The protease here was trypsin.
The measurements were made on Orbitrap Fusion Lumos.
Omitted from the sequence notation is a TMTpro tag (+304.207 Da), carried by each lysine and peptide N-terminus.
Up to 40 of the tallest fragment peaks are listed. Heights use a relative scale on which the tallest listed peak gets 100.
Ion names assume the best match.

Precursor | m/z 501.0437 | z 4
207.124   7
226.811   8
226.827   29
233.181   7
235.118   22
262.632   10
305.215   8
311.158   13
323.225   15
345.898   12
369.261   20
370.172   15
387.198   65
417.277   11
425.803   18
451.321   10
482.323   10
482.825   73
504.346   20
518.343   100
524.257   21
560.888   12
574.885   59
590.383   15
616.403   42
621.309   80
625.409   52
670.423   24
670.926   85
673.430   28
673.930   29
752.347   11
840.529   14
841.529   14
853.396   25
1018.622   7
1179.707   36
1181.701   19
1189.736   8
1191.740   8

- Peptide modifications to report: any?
  None to report.

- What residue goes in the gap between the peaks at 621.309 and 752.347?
  They sit 131.038 apart, and that matches methionine (M) (residue mass 131.040).

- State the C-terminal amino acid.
  R, arginine.

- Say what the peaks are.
  y3 387.198, y4 524.257, y4^2 262.632, y5 621.309, y5^2 311.158, y6 752.347, y7 853.396, b1^2 369.261, b2^2 425.803, b3^2 482.825, b4^2 518.343, b5^2 574.885, b6^2 625.409, y3-17 370.172, b6-18^2 616.403, int(PH-28) 207.124, int(PH) 235.118, cleaved tag 305.215

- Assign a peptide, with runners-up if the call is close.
  KLNALTMPHPDR - 99%

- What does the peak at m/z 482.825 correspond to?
  m/z 482.825 is due to b3^2, that is, the first 3 residues (KLN), charge 2+.